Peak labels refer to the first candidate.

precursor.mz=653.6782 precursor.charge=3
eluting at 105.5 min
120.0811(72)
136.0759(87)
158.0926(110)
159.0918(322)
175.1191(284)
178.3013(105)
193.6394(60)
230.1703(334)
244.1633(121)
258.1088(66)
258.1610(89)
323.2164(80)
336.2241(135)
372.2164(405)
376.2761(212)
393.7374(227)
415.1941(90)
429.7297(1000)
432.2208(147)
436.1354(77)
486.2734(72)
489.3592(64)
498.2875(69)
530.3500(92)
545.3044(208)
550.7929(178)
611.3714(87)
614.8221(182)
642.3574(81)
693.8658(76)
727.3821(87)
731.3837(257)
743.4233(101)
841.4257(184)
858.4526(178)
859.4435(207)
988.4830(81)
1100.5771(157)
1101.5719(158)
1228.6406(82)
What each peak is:
- y1 +R, 175.1191
- y3 +QE, 432.2208
- y4 +I, 545.3044
- y5 +W, 731.3837
- y6 +Q, 859.4435
- y7 +E, 988.4830
- y8 +L, 1101.5719
- b1++ +(+229.16)-R, 193.6394
- b2++ +E, 258.1610
- b4 +LD, 743.4233
- b4++, 372.2164
- b5 +D, 858.4526
- b5++, 429.7297
- b6++ +L, 486.2734
- b7 +E, 1100.5771
- b7++, 550.7929
- b8 +Q, 1228.6406
- b8++, 614.8221
- y1-NH3, 158.0926
- y3-NH3, 415.1941
- b2-NH3, 498.2875
- b3-NH3, 611.3714
- b5-NH3, 841.4257
- EQ internal, 258.1088
- W immonium, 159.0918
- whole tag, 230.1703
Interpretation: (+229.16)-RELDDLEQWIQER
Probability: 0.99
Monoisotopic mass: 1958.0060 Da | Error: +3.4 ppm | Explained intensity: 77% | Organism: Mus musculus | Neutral mass: 1958.013 Da | Order taken from the database: L3-D4, Q11-E12

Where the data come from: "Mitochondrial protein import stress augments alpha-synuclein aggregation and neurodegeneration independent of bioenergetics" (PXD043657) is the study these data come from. Taxon: Mus musculus. Sample conditions: material: spinal cord, Triton X-100 insoluble fraction; extract: 0.5% Triton X-100 insoluble fraction. The protein sample was treated with trypsin for digestion. The data come from Orbitrap Fusion Lumos.